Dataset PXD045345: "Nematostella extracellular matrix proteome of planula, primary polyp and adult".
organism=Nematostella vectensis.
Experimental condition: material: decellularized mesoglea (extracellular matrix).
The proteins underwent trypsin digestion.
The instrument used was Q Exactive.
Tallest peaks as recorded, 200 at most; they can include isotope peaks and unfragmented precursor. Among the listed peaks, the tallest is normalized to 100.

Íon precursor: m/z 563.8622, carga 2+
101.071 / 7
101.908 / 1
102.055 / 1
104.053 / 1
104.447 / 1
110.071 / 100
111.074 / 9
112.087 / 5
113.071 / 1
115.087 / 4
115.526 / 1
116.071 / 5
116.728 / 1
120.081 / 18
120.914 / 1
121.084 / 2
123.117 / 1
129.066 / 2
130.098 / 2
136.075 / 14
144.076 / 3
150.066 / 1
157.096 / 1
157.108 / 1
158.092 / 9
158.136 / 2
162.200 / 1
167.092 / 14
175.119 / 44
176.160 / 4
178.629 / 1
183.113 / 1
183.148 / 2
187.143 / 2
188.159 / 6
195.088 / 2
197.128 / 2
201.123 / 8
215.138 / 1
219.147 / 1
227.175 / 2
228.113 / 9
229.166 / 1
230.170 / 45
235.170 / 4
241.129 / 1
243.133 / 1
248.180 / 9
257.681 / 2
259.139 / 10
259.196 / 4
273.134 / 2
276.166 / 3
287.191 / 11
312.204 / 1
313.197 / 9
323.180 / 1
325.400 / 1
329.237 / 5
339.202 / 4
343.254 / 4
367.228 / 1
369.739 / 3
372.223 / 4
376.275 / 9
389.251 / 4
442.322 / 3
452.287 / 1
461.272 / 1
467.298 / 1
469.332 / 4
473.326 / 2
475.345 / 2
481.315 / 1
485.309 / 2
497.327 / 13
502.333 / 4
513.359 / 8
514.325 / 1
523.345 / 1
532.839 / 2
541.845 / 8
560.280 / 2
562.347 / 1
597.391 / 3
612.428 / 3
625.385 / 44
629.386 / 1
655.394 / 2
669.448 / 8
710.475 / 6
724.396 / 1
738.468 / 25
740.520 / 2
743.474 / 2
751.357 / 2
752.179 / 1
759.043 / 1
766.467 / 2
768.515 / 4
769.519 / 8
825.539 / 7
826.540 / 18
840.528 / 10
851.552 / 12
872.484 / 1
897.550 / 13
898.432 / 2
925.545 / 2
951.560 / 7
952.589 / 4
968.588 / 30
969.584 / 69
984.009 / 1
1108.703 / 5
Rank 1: (+229.16)-GPLQILTR
Probability correct: 0.99
Other possibilities: none close
Chemical formula: C48[13C]4H92N13[15N]O13 | Monoisotopic mass: 1125.7073 Da | Cleavages seen: 7 of 7 | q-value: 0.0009 | From protein: DNA-directed RNA polymerase subunit beta (NEMVEDRAFT_v1g189883, A7SHD8) | Location: 1069-1076 | Neutral mass: 1125.710 Da | Residues the ladder does not order: none
Annotation:
* 101.071 = imm Q
* 112.087 = imm R-NH3
* 157.108 = y1-H2O
* 158.092 = y1-NH3
* 175.119 = y1
* 230.170 = tag ion
* 259.139 = y2-NH3
* 259.196 = a1
* 276.166 = y2
* 287.191 = b1
* 339.202 = internal-PLQ
* 372.223 = y3-NH3
* 389.251 = y3
* 452.287 = internal-PLQI
* 469.332 = a3
* 485.309 = y4-NH3
* 497.327 = b3
* 502.333 = y4
* 597.391 = a4
* 625.385 = b4
* 710.475 = a5
* 738.468 = b5
* 743.474 = y6
* 840.528 = y7
* 851.552 = b6